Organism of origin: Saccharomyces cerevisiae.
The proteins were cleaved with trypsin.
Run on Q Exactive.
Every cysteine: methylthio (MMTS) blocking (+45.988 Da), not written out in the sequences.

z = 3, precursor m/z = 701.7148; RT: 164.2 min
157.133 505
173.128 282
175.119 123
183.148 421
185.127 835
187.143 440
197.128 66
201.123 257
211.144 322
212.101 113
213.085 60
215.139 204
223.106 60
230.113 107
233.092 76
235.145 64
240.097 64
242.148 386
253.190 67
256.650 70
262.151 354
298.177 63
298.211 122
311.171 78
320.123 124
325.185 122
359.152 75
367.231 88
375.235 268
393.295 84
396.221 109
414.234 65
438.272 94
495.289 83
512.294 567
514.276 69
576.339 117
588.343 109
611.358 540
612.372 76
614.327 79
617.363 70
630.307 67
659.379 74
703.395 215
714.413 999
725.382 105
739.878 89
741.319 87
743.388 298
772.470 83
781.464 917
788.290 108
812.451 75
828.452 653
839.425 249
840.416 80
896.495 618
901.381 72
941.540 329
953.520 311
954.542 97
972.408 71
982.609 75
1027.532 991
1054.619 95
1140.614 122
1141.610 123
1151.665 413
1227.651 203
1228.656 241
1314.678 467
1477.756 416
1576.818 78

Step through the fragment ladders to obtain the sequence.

The neutral mass of the precursor (m/z 701.7148, 3+) is 2102.123 Da.

In the y series, reading runs from the C-terminus and begins at water plus a proton (19.018):
y1 175.119: +156.101 = R
y2 262.151: +87.032 = S
y3 375.235: +113.084 = L/I
y4 512.294: +137.059 = H
y5 611.358: +99.064 = V
y7 781.464: +170.106 = a gap (could be A + V, or G + L/I, in either order)
y8 896.495: +115.031 = D
y9 1027.532: +131.037 = M
y10 1140.614: +113.082 = L/I
y11 1227.651: +87.037 = S
y12 1314.678: +87.027 = S
y13 1477.756: +163.078 = Y
y14 1576.818: +99.062 = V
Remaining mass between the last y ion and MH+: 526.31 = an open gap

From the N-terminus, the b series, with one proton (1.007) as its origin:
b2 185.127: +184.120 = a gap (could be A + L/I, in either order)
b3 298.211: +113.084 = L/I

Joining the ladders at b 298.211 and y 1576.818: 229.11 = a gap (could be Q + T, in either order)

That gives [gap 184.120]L[gap 229.11]VYSSLMD[gap 170.106]VHLSR; these steps do not settle the rest. L = Leu or Ile.

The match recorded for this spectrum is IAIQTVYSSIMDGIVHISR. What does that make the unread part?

184.120: IA, 184.121 by calculation
229.11: QT, 229.106 by calculation
170.106: GI, 170.106 by calculation
Total: 2102.119 Da calculated, 2102.123 Da from the precursor.

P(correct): 99%
Assignments:
ion	m/z
y9	1027.532
y7	781.464
b2	185.127
y8	896.495
y4	512.294
y5	611.358
a2	157.133
y12	1314.678
y13	1477.756
int(IQ)	242.148
y2	262.151
int(TV-28)	173.128
y3	375.235
int(TV)	201.123
y15^2	839.425
y11 M+1	1228.656
y11	1227.651
y1	175.119
y10 M+1	1141.610
y10	1140.614
b3	298.211
int(QT-18)	212.101
int(QT)	230.113
y11^2	614.327
y14	1576.818
y4^2	256.650
y9^2	514.276
int(AIQT)	414.234